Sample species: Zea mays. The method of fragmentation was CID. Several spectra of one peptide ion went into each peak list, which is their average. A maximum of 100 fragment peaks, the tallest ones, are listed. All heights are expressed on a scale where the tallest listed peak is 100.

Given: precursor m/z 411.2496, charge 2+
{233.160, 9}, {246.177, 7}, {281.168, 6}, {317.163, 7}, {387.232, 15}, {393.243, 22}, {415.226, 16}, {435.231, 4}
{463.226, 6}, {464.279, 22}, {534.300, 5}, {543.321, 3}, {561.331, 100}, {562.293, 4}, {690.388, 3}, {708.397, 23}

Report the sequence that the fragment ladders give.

The 2+ precursor ion, m/z 411.2496, has neutral mass 820.485 Da.

The y series is read from the C-terminus and starts from water plus a proton (19.018):
y2 246.177: +227.159 = a gap consistent with K + V
y3 393.243: +147.066 = F
y4 464.279: +71.036 = A
y5 561.331: +97.052 = P
y6 708.397: +147.066 = F
Subtract the last y ion from the whole peptide (MH+): 113.09 = L/I

From these steps alone: LFPAF[gap 227.159]. Read L as L or I.

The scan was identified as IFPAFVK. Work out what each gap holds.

The gap of 227.159 is VK, calculated 227.163.
Calculated mass 820.485 Da; observed 820.485 Da.

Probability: 99%
Marked peaks:
233.160: a2
246.177: y2
281.168: y5^2
393.243: y3
415.226: PAFV internal
463.226: FPAF internal
464.279: y4
561.331: y5
708.397: y6